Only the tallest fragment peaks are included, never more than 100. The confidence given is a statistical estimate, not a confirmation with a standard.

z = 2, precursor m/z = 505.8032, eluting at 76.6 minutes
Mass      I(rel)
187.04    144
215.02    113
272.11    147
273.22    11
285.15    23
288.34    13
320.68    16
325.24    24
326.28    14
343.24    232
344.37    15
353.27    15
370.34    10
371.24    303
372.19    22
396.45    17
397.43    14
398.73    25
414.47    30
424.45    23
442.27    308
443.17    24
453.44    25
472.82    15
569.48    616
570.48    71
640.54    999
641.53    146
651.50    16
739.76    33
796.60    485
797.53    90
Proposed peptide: DVGVAPALIR
Match probability: 99%
Alternative assignments: none in contention
Molecular formula: C45H79N13O13
Error: -0.2 ppm
Bond coverage: 4 of 9
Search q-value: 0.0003
Precursor neutral mass: 1009.592 Da
Residues whose order the peaks leave open: D1-V2, P6-R10
Peak identities: 569.48 y5, 285.15 y5^2, 640.54 y6, 739.76 y7, 796.60 y8, 398.73 y8^2, 215.02 b2, 272.11 b3, 371.24 b4, 442.27 b5, 424.45 b5-H2O, 187.04 a2, 343.24 a4, 372.19 b4 iso1, 443.17 b5 iso1, 570.48 y5 iso1, 641.53 y6 iso1, 797.53 y8 iso1

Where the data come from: Species listed for the study: Triticum aestivum and [Pennisetum] glaucum subsp. monodii. For digestion, trypsin was used. Spectra were acquired by CID fragmentation; the instrument was LTQ Orbitrap Elite. Fragment m/z values are accurate only to about 0.5.